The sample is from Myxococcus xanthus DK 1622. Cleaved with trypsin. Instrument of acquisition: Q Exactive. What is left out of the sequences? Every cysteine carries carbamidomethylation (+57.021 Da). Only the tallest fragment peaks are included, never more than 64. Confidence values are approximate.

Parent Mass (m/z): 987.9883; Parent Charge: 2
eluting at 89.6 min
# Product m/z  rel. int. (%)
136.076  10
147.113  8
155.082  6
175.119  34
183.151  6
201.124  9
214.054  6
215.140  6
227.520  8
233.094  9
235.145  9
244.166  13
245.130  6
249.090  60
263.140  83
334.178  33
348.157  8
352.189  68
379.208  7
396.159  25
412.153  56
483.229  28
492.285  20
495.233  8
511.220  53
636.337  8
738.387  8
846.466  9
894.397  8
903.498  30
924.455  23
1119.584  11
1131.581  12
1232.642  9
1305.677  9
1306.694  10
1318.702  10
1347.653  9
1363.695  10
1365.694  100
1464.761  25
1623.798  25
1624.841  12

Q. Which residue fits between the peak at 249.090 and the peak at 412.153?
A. The spacing of 163.063 matches tyrosine (Y), whose residue mass is 163.063.

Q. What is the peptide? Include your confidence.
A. TM[Oxidation]YVVPYAMGPIGSPFTK
Posterior probability: 0.99

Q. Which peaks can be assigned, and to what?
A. 147.113 = y1, 492.285 = y4, 636.337 = y6, 846.466 = y8, 903.498 = y9, 1365.694 = y13, 1464.761 = y14, 249.090 = b2, 412.153 = b3, 511.220 = b4, 1347.653 = y13-H2O, 348.157 = b3-CH4SO, 483.229 = a4, 155.082 = internal GP, 235.145 = internal YV-CO, 245.130 = internal PF, 263.140 = internal YV, 136.076 = immonium Y

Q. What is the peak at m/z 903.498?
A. For m/z 903.498, the assignment is y9: the last 9 residues (GPIGSPFTK), charge 1+.

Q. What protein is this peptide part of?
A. Phosphoenolpyruvate carboxykinase [GTP] (pckG, Q1DCV2), residues 125 to 142.

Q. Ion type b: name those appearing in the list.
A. b2, b3 and b4.